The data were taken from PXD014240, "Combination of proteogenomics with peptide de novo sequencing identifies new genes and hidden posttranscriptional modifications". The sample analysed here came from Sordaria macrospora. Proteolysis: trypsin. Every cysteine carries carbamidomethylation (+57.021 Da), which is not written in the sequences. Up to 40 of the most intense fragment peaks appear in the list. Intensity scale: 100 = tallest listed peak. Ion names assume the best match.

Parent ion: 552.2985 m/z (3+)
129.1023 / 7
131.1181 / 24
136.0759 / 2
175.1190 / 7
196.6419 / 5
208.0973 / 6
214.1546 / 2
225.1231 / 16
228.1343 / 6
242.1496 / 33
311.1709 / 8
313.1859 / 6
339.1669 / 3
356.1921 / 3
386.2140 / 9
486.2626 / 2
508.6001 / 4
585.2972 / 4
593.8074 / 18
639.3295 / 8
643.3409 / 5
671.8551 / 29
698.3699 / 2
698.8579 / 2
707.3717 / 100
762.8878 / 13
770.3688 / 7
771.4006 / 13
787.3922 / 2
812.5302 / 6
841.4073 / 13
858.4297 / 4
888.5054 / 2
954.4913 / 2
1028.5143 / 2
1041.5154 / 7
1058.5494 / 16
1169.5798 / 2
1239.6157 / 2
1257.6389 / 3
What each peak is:
| m/z | ion |
|---|---|
| 707.3717 | y(14)^2 |
| 242.1496 | b(2) |
| 671.8551 | y(13)^2 |
| 593.8074 | y(11)^2 |
| 225.1231 | b(2)-17 |
| 1058.5494 | y(10) |
| 762.8878 | y(15)-17^2 |
| 771.4006 | y(15)^2 |
| 841.4073 | y(8)-17 |
| 386.2140 | y(3) |
| 639.3295 | y(6)-17 |
| 770.3688 | y(7)-17 |
| 175.1190 | y(1) |
| 1041.5154 | y(10)-17 |
| 228.1343 | int. VQ |
| 313.1859 | b(3) |
| 643.3409 | y(12)^2 |
| 858.4297 | y(8) |
| 585.2972 | y(11)-17^2 |
| 356.1921 | int. QAGV |
| 1169.5798 | y(11)-17 |
| 954.4913 | y(9)-17 |
| 698.3699 | y(14)-18^2 |
| 698.8579 | y(14)-17^2 |
| 486.2626 | y(9)^2 |
| 787.3922 | y(7) |
| 214.1546 | a(2) |
What it could be:
- IQAGVQSIAMGGRPNR | 99%
PTMs: none | Mass error: +0.2 ppm | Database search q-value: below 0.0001 | Species: Sordaria macrospora